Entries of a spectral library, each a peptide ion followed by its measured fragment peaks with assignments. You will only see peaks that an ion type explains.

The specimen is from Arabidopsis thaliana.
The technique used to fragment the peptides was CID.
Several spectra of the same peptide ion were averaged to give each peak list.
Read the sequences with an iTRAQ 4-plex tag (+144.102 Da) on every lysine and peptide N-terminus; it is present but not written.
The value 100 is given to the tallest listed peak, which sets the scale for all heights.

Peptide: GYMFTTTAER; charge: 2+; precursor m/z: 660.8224
577.3046|26.78 [y5]
643.3256|51.76 [b4]
678.3636|58.64 [y6]
825.4207|100.00 [y7]
827.3969|8.47 [b6-H2O]
928.4687|9.71 [b7-H2O]
956.4422|46.97 [y8]
1119.5007|27.54 [y9]
1146.5157|15.04 [b9]
How sure: high